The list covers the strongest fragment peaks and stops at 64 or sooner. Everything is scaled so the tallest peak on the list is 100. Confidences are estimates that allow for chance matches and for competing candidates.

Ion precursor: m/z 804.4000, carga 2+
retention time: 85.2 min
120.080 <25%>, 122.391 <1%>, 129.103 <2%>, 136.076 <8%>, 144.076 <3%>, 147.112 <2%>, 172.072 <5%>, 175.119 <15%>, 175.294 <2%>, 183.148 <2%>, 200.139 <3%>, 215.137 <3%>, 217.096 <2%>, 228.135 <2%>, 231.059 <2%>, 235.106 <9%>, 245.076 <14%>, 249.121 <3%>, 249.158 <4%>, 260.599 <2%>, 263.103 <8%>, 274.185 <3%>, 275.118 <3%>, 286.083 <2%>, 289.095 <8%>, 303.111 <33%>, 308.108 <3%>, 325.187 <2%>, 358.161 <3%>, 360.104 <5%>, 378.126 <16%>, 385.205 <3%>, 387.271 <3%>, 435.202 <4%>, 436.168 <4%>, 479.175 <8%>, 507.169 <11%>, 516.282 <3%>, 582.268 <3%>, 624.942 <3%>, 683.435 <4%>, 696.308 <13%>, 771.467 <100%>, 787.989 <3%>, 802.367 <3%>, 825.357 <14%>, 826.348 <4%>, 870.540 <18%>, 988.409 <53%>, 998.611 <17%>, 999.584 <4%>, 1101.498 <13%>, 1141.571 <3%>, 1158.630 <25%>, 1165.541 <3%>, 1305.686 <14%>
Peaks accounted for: imm(F) 120.080 | a2 144.076 | b2 172.072 | y1 175.119 | internal QV-CO 200.139 | internal QV 228.135 | y2 274.185 | a3 275.118 | b3-NH3 286.083 | internal C(cam)Q 289.095 | b3 303.111 | internal FC(cam) 308.108 | internal QVP 325.187 | internal PSSL 385.205 | y3 387.271 | internal FC(cam)Q 436.168 | y7 771.467 | y8 870.540 | y9 998.611 | y10 1158.630 | y11 1305.686
Candidates:
* NGMFC(cam)QVPSSLIVR (near certain)
Modifications: carbamidomethylation on C5 | Molecular formula: C69H114N20O20S2 | Monoisotopic mass: 1606.7960 Da | Explained intensity: 55% | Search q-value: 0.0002 | Residues whose order the peaks leave open: N1-G2, P8-L11
Likely interfering peptide: FDDEIYENFMER, charge 2, m/z 804.34; its peaks: b2 263.103 | b3 378.126 | y3 435.202 | b4 507.169 | y4 582.268 | y6 825.357 | y8 1101.498

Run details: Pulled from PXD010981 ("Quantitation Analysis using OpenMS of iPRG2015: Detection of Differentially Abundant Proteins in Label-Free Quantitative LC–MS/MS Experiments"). Sample organism: Saccharomyces cerevisiae. Sample conditions: strain: S288c (ATCC 204508); material: tryptic digest of whole cells with spiked-in protein digests; spike-in mixture: sample 1. Protein cleavage by trypsin. Precursors were fragmented using HCD; instrument: Q Exactive.